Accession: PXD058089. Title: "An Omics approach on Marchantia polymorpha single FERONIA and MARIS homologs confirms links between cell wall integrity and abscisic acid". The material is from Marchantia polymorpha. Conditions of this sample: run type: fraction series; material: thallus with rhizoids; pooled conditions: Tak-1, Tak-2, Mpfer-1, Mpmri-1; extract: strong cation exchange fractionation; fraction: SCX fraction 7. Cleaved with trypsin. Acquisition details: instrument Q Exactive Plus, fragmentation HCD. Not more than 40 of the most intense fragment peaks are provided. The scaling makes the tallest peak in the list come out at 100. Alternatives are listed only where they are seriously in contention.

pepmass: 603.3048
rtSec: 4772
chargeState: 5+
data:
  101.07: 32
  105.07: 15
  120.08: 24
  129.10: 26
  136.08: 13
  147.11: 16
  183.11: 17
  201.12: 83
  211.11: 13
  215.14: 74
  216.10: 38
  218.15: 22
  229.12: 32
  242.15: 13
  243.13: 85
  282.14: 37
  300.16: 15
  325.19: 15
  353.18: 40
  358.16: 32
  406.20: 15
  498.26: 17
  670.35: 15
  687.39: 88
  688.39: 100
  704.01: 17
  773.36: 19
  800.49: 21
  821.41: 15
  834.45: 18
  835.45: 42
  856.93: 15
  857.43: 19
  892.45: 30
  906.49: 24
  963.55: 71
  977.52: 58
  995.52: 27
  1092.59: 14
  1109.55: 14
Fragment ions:
y1	147.11
y2	218.15
y6	670.35
y8+++	300.16
y9	995.52
y9++	498.26
y10	1109.55
y14++	821.41
y15++	856.93
y16++	892.45
b2	243.13
b3	358.16
b7	773.36
y1-H2O	129.10
y2-NH3	201.12
a2	215.14
Imm-Q	101.07
Imm-F	120.08
y15++ 13C	857.43
Plausible peptides:
- IEDLSSQLQSQAAEQFKNPDLSHVEAK | good
PTMs: none | Elemental formula: C129H206N36O47 | Theoretical neutral mass: 3011.4836 Da | Precursor error: +1.3 ppm | Matched intensity: 45% | Backbone bonds with an ion: 12 of 26 | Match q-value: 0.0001 | Neutral mass: 3011.488 Da
Probable co-eluting peptide: IEYLAENILK/2 at m/z 603.34, with b3 406.20, y7 800.49, y8 963.55, y9 1092.59